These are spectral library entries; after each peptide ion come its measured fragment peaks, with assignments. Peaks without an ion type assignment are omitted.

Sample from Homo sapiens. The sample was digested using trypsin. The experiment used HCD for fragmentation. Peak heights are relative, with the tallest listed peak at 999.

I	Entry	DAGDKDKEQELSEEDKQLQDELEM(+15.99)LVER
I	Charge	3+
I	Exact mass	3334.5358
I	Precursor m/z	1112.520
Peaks
159.0762 = 431 (a2)
175.1187 = 903 (y1)
187.0707 = 357 (b2)
217.0812 = 235 (SE internal)
244.0928 = 259 (b3)
244.1282 = 438 (DK internal)
304.1591 = 332 (y2)
359.1196 = 212 (b4)
403.2296 = 312 (y3)
487.2119 = 270 (b5)
516.3149 = 372 (y4)
584.2339 = 282 (b6-H2O)
599.3510 = 350 (y5-CH4SO)
602.2405 = 578 (b6)
663.3462 = 272 (y5)
728.3966 = 377 (y6-CH4SO)
730.3336 = 232 (b7)
792.3926 = 381 (y6)
823.9191 = 232 (y13++)
845.3541 = 231 (b15++)
905.4735 = 192 (y7)
909.4030 = 260 (b16++)
964.4331 = 362 (b17-H2O++)
973.4279 = 309 (b17++)
987.4410 = 188 (b9)
1029.9810 = 179 (b18++)
1034.5137 = 190 (y8)
1091.1903 = 428 (parent-CH4SO+++)
1106.5052 = 277 (parent-H2O+++)
1116.4634 = 212 (b10)
1149.5481 = 501 (y9)
1151.5338 = 226 (b20++)
1213.5999 = 821 (y10-CH4SO)
1229.5553 = 211 (b11)
1260.5632 = 210 (y10-NH3)
1277.5908 = 572 (y10)
1326.6895 = 999 (y11-CH4SO)
1390.6913 = 543 (y11)
1454.7471 = 398 (y12-CH4SO)
1501.7024 = 229 (y12-NH3)
1518.7281 = 200 (y12)
1689.6826 = 240 (b15)
Assignment confidence: very strong

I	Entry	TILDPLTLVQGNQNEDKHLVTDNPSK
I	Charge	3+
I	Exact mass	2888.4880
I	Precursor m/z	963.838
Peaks
183.1495 = 32 (PL-CO internal)
187.1442 = 999 (a2)
211.1452 = 26 (PL internal)
215.1392 = 617 (b2)
294.1812 = 48 (PLT-H2O internal)
312.1912 = 75 (PLT internal)
328.2229 = 80 (b3)
331.1980 = 72 (y3)
425.2782 = 51 (PLTL internal)
427.2255 = 24 (y4-H2O)
443.2504 = 156 (b4)
445.2412 = 189 (y4)
522.2916 = 54 (b5-H2O)
524.3453 = 61 (PLTLV internal)
540.3016 = 54 (b5)
560.2682 = 58 (y5)
653.3899 = 59 (b6)
661.3157 = 139 (y6)
760.3842 = 59 (y7)
854.7665 = 52 (y23+++)
869.9122 = 22 (y15++)
873.4655 = 61 (y8)
889.9221 = 27 (y16-NH3++)
892.4589 = 66 (y24+++)
898.4328 = 164 (y16++)
953.9463 = 148 (y17-NH3++)
1003.4938 = 30 (y18-NH3++)
1010.5281 = 88 (y9)
1011.9938 = 251 (y18++)
1059.5264 = 58 (y19-H2O++)
1068.5541 = 146 (y19++)
1119.0594 = 208 (y20++)
1138.6187 = 61 (y10)
1175.6122 = 79 (y21++)
1215.6266 = 106 (y22-NH3++)
1224.1381 = 558 (y22++)
1273.1411 = 31 (y23-NH3++)
1281.6565 = 147 (y23++)
1329.6772 = 55 (y24-NH3++)
1338.1919 = 273 (y24++)
1795.8579 = 60 (y16)
Assignment confidence: very strong